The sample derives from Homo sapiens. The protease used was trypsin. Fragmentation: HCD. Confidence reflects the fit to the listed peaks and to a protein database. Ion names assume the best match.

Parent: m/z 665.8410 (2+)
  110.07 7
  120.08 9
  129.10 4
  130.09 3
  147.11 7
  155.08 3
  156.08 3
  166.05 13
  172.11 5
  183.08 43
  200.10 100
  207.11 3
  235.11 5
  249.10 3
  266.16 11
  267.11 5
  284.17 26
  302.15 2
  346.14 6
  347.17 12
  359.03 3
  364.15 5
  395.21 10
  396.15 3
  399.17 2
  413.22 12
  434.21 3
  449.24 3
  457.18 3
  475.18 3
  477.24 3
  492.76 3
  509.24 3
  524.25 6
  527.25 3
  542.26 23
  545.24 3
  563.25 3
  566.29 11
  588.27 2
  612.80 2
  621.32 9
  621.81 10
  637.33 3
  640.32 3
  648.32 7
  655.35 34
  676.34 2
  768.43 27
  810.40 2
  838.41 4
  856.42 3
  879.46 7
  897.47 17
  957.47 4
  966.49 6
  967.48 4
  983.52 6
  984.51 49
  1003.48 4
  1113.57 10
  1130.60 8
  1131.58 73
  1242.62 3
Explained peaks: y_1 +K = 147.11, y_2 +H = 284.17, y_3 +E = 413.22, y_4 +E = 542.26, y_5 +L = 655.35, y_6 +I = 768.43, y_7 +Q[Deamidated] = 897.47, y_7^2 = 449.24, y_8 +S = 984.51, y_8^2 = 492.76, y_9 +F = 1131.58, y_9^2 = 566.29, b_2 +AQ = 200.10, b_3 +F = 347.17, b_4 +S = 434.21, b_5 +Q[Deamidated] = 563.25, b_6 +I = 676.34, y_1-18 = 129.10, y_1-17 = 130.09, y_2-18 = 266.16, y_3-18 = 395.21, y_4-18 = 524.25, y_5-18 = 637.33, y_7-18 = 879.46, y_8-18 = 966.49, y_8-17 = 967.48, y_9-18 = 1113.57, y_10-17 = 1242.62, y_10-18^2 = 621.32, y_10-17^2 = 621.81, b_2-17 = 183.08, b_5-18 = 545.24, a_2 = 172.11, int FS-28 = 207.11, int FS = 235.11, int EH-18 = 249.10, int EH = 267.11, int FSQ[Deamidated]-18 = 346.14, int FSQ[Deamidated] = 364.15, int EEH = 396.15, int FSQ[Deamidated]I = 477.24, int LEEH = 509.24, immonium H = 110.07, immonium F = 120.08
Candidates:
- AQFSQ[Deamidated]ILEEHK [99%]
Formula: C59H91N15O20; Mass error: +8.2 ppm; Matched intensity: 88%; Protein match: SH3 domain-binding protein 5-like (SH3BP5L, Q7L8J4); Taxon: Homo sapiens; Observed mass: 1329.667 Da; Residues whose order the peaks leave open: A1-Q2